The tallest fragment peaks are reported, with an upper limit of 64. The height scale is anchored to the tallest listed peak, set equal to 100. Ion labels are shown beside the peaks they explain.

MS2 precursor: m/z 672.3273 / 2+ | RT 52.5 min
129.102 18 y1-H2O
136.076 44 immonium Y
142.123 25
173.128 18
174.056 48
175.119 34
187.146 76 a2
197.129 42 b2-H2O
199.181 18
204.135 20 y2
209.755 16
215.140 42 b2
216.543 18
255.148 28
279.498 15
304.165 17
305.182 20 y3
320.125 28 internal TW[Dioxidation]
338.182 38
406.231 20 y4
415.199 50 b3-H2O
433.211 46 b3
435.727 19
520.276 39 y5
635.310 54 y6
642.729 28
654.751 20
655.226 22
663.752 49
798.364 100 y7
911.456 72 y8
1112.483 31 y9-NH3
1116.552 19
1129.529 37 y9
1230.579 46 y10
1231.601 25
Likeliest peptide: ITW[Dioxidation]LYDNTTGK
Confidence in the match: probable
PTMs: dioxidation on W3
Theoretical neutral mass: 1342.6405 Da
Error: -0.3 ppm
Cleavages seen: 9 of 10
Protein match: Protein-glutamine gamma-glutamyltransferase E (TGM3, Q08188)
Location: 398-408
Species: Homo sapiens
Stretches of unproven order: G10-K11

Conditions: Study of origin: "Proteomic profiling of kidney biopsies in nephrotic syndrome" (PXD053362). Sample species: Homo sapiens. Recorded for this sample: material: laser-microdissected kidney biopsy tissue (FFPE); clinical group: idiopathic nephrotic syndrome. Proteolysis: trypsin. The instrument in this experiment was Orbitrap Exploris 480; ions were fragmented by HCD.